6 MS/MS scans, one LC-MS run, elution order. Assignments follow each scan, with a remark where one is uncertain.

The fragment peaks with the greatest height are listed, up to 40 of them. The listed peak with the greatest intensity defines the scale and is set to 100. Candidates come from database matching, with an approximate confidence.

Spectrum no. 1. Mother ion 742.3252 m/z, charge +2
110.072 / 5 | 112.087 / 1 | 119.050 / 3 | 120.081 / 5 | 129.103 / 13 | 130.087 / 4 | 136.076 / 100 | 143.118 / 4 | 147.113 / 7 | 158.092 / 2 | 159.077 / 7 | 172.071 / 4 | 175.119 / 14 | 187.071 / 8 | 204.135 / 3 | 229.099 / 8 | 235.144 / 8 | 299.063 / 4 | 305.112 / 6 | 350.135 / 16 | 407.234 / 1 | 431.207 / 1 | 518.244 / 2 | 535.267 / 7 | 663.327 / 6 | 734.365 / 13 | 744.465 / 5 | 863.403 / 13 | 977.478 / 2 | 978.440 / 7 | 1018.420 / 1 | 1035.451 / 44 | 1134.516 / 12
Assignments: nothing assigned
Proposed peptide: not identified

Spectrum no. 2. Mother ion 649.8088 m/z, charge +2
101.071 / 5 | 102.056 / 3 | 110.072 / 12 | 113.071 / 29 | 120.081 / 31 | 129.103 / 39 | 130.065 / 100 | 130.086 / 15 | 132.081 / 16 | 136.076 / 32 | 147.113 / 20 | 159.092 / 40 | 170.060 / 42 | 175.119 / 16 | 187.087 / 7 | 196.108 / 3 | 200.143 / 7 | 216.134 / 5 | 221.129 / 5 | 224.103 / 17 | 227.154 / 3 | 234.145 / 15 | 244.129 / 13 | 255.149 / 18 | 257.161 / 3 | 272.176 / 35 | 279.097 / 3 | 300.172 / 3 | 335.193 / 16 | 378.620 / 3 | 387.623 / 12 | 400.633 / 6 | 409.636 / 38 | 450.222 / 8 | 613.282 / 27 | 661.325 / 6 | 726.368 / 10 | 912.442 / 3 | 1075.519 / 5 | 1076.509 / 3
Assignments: nothing assigned
Proposed peptide: unknown

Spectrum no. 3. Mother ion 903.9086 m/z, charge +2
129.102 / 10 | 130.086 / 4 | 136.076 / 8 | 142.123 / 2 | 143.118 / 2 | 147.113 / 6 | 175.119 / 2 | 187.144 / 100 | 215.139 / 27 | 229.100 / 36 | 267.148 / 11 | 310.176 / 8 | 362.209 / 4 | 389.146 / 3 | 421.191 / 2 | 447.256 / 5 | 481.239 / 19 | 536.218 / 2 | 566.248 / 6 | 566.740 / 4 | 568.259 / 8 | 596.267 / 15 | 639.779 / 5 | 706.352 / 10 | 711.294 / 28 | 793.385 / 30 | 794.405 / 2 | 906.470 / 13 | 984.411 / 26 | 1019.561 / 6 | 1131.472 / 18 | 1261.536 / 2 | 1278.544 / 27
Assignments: nothing assigned
Proposed peptide: unassigned

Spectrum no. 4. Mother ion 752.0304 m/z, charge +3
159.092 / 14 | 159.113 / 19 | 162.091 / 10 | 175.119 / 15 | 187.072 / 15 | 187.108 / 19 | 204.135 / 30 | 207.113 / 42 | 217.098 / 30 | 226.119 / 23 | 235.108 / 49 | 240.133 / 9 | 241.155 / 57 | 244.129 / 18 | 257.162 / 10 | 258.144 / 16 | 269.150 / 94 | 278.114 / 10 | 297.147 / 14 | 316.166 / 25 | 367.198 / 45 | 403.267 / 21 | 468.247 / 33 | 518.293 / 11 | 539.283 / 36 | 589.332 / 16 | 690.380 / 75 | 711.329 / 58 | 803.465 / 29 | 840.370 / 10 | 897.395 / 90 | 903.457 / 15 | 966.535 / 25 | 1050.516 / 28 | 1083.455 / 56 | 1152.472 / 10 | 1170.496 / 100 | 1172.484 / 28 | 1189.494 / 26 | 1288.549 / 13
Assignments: nothing assigned
Proposed peptide: none found
A peptide near this m/z would explain some peaks: FSVSGEGEGDATYGK [z=2] - y(2) 204.135, b(2) 235.108, y(3) 367.198, y(4) 468.247, y(5) 539.283, y(7) 711.329, y(8) 840.370, y(9) 897.395, y(11) 1083.455, y(12) 1170.496

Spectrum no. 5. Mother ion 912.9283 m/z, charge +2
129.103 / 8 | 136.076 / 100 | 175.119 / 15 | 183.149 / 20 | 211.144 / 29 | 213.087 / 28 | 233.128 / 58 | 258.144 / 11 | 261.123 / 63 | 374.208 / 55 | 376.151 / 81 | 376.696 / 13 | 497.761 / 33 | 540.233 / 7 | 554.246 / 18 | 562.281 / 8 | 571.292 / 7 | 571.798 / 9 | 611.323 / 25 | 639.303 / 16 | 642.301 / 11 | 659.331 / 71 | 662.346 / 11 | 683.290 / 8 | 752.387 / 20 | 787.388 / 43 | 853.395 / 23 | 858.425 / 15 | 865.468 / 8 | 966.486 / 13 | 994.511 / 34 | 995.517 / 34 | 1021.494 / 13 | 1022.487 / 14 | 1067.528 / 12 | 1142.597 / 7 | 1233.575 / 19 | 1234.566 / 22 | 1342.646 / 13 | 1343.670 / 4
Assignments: nothing assigned
Proposed peptide: none found

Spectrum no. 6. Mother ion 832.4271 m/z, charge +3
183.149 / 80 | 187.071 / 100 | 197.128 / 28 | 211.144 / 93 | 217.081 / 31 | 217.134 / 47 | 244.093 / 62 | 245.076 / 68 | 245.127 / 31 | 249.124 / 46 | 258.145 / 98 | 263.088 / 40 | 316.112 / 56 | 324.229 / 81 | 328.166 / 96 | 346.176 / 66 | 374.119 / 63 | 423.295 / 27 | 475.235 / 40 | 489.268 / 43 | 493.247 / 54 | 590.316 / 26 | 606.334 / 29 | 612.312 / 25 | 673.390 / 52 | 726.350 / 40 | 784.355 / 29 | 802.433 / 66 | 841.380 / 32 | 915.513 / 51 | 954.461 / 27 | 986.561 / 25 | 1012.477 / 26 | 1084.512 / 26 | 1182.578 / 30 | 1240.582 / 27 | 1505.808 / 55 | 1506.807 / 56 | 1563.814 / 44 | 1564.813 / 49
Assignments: nothing assigned
Proposed peptide: unassigned

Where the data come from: This sample is of Arabidopsis thaliana origin. Experimental condition: strain: Col-0; material: roots; treatment: naphthyl acetic acid; dose: 5 µM; time: 3 days after treatment (17 days growth); medium: 0.3x Murashige and Skoog, 1% sucrose, liquid; extract: anti-GFP co-immunoprecipitation of crosslinked microsomes. The protease used was trypsin. Acquisition was done on Q Exactive.